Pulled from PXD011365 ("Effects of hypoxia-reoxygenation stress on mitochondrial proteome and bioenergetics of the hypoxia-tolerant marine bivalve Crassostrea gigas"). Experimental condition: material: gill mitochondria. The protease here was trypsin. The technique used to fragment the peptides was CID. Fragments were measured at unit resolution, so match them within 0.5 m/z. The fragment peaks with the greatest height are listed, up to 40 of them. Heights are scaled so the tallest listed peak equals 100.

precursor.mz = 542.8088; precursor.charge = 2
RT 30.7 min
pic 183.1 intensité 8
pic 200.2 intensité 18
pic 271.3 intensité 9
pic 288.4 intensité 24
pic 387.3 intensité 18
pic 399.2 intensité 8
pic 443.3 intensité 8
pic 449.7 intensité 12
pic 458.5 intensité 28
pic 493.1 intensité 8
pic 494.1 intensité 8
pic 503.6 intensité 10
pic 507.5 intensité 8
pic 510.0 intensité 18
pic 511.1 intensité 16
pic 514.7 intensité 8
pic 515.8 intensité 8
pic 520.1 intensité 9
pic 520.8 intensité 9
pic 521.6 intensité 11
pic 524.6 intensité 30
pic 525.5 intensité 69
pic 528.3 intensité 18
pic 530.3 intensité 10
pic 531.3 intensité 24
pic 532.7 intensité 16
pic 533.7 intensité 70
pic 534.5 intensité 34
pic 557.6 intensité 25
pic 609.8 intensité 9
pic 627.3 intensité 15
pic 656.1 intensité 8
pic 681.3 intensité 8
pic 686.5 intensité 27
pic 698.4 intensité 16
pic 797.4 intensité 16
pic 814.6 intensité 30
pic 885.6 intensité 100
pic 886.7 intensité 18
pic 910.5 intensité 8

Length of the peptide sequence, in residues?
10 residues.

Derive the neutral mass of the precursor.
The value is 1083.603 Da, the product of (m/z − 1.00728) and 2.

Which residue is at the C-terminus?
Arginine [R].

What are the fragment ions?
y2 +LR at 288.4; y3 +V at 387.3; y4 +A at 458.5; y5 +V at 557.6; y6 +E at 686.5; y7 +Q at 814.6; y8 +A at 885.6; y8^2 at 443.3; y9^2 +Q at 507.5; b2 +AQ at 200.2; b4 +AQ at 399.2; b5 +E at 528.3; b6 +V at 627.3; b7 +A at 698.4; b8 +V at 797.4; b9 +L at 910.5; b2-NH3 at 183.1; b7-NH3 at 681.3; b3 or y2-NH3 at 271.3; parent-H2O^2 at 533.7; y8 iso1 at 886.7

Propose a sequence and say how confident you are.
AQAQEVAVLR (confidence 0.99)

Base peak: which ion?
m/z 885.6 is y8: the last 8 residues (AQEVAVLR), charge 1+.